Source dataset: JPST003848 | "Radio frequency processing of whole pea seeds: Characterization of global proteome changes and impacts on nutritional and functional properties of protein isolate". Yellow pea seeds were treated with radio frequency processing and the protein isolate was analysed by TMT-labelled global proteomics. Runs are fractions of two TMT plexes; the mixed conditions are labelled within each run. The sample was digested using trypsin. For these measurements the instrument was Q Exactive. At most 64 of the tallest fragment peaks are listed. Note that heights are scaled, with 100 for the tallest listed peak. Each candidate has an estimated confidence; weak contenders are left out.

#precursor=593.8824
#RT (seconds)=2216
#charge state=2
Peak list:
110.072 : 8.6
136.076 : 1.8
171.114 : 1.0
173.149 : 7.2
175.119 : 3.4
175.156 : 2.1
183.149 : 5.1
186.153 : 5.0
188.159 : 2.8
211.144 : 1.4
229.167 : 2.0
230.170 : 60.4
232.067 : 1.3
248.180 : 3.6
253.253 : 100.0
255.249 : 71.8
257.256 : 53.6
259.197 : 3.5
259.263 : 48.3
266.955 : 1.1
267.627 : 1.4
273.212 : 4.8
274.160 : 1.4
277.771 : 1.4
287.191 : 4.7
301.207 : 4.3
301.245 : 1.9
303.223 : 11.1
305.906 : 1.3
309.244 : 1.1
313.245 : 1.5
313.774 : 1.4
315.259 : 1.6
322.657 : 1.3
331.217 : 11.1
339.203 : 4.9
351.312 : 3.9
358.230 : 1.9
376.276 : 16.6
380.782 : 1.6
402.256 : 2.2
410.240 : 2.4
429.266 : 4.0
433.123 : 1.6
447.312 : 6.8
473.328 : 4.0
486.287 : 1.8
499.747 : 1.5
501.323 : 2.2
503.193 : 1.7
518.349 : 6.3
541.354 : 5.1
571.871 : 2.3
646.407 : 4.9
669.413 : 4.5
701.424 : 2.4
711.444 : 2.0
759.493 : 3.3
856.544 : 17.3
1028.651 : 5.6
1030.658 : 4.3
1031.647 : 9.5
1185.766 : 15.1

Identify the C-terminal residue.
That is lysine (K).

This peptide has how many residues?
7 amino acid residues.

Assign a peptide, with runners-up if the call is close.
[TMT6plex]-TPLQAAK[TMT6plex]
Confidence in the match: 99%
Other possibilities: n/a

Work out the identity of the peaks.
- tag ion, 230.170
- a1+, 303.223
- b1+, 331.217
- y1+, 376.276
- y2+, 447.312
- y3-NH3+, 501.323
- y3+, 518.349
- b3+, 541.354
- y4+, 646.407
- b4+, 669.413
- y5+, 759.493
- y6+, 856.544

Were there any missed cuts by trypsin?
No missed cleavages.

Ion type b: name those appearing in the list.
b1, b3 and b4.

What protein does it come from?
Metalloenzyme domain-containing protein (KIW84_035810, A0A9D4Y4R1, Pisum sativum), residues 31 to 37 (shared; other genes: 2).